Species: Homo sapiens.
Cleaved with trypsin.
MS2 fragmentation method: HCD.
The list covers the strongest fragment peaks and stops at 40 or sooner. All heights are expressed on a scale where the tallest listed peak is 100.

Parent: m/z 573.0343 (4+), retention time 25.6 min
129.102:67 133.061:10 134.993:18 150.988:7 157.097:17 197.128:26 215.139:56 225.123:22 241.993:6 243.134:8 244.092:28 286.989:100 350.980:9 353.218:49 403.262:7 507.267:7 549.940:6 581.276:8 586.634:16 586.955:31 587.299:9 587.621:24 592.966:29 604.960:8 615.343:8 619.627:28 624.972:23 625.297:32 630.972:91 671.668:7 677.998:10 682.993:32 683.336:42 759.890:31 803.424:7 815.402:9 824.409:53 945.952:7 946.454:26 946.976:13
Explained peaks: 129.102: y_1-H2O; 215.139: a_2; 225.123: b_2-H2O; 243.134: b_2; 403.262: y_3; 549.940: y_15³⁺; 615.343: y_5; 630.972: y_17³⁺; 682.993: y_19³⁺; 759.890: y_14²⁺; 803.424: y_7; 815.402: y_15-H2O²⁺; 824.409: y_15²⁺; 945.952: y_17²⁺
Candidate peptides:
- ELGVDQESEEGKGKTSPDKQK | 90%
Formula: C94H157N27O39
Calculated mass: 2288.1132 Da
Explained intensity: 41%
Source protein: Calpain-3 (CAPN3, P20807)
Organism: Homo sapiens
Order not fixed by the main ion series: E1-L2, G3-V4, D5-Q6, S8-K14, T15-S16, P17-D18, K19-K21